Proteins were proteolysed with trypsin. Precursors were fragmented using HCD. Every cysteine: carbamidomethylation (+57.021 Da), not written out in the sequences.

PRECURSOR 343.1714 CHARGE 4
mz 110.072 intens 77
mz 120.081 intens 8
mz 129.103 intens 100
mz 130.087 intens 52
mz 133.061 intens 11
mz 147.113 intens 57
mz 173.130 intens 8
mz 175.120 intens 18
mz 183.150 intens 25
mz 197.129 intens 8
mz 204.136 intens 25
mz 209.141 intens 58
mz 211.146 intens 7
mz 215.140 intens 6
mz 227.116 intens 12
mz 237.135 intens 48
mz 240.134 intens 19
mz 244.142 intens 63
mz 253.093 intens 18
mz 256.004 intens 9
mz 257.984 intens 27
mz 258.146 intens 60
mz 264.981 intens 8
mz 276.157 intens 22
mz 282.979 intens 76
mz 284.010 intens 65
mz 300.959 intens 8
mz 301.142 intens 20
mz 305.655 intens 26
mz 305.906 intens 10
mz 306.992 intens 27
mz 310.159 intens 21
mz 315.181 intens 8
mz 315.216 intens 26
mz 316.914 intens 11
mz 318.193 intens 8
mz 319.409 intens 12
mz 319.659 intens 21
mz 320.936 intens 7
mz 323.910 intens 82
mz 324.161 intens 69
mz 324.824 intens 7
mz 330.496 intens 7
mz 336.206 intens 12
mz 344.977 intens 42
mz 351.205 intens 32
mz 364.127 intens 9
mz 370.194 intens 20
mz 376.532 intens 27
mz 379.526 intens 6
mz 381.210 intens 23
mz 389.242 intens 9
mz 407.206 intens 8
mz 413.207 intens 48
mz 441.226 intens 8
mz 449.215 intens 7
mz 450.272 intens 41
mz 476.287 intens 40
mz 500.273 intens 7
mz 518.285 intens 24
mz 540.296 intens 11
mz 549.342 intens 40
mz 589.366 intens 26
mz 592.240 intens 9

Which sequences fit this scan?
1. DQDHLDKEIEK, probability 0.99

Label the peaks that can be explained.
immonium H = 110.072; y1-18 = 129.103; y1-17 = 130.087; y1 = 147.113; y2-18 = 258.146; y2 = 276.157; y5-17^2+ = 315.181; y6^2+ = 381.210; y3 = 389.242; y4-18 = 500.273; y4 = 518.285; b5-17 = 592.240